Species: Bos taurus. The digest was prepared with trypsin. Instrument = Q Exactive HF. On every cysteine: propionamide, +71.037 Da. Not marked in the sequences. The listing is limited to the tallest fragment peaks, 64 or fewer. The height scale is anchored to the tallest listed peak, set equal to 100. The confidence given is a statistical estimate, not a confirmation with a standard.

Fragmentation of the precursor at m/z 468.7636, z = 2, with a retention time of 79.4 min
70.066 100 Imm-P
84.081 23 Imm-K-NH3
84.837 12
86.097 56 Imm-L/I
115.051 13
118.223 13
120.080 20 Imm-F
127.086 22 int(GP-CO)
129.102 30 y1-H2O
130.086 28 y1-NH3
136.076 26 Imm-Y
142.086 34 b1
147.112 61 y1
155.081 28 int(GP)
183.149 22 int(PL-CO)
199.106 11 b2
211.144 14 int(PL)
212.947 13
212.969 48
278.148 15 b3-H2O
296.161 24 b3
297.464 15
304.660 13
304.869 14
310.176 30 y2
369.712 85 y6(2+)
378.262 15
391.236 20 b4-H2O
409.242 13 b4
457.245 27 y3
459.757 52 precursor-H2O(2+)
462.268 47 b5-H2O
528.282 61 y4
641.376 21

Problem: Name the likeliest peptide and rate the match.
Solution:
1. [Formyl]-LGPLAFYK [90%]